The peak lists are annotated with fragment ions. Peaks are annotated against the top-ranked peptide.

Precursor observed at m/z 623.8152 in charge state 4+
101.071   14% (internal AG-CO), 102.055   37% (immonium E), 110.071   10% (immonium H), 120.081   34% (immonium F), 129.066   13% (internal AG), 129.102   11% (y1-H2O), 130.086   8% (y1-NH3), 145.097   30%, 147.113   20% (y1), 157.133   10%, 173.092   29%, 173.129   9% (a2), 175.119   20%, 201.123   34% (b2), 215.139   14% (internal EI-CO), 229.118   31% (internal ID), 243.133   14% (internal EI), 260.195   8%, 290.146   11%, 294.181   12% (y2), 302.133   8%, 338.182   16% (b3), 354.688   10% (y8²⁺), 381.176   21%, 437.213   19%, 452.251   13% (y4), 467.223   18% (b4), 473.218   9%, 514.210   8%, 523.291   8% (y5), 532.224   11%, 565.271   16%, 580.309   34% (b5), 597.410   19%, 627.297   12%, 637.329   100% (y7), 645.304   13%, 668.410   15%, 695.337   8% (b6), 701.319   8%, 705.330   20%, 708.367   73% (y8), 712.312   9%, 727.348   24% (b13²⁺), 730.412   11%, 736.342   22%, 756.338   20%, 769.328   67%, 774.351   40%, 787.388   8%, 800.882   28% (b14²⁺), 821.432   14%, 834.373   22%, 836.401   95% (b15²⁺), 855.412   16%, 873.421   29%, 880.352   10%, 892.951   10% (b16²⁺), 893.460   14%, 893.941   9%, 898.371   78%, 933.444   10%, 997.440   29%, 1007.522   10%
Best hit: TVHEIDSDSALREFAIAGGASAFK, probability 0.99
Molecular formula: C109H170N30O37 | Theoretical neutral mass: 2491.2343 Da | Error: -1.1 ppm | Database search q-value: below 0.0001 | From protein: Cbb3-type cytochrome c oxidase subunit FixPc (fixPc, P72287) | Location: 95-118 | Taxon: Rhizobium leguminosarum | Measured neutral mass: 2491.232 Da
Further peaks fit a co-eluting peptide: TAETELEVVEGM(+15.99)QFDR/3 at m/z 623.96, with b2 173.092, y1 175.119, y2 290.146, b3 302.133, y3 437.213, b5 532.224, y4 565.271, b6 645.304, y5 712.312, y6 769.328, b7 774.351, b8 873.421, y7 898.371, y8 997.440

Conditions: Enzyme: trypsin. For these measurements the instrument was Orbitrap Exploris 480 and fragmentation was done by HCD.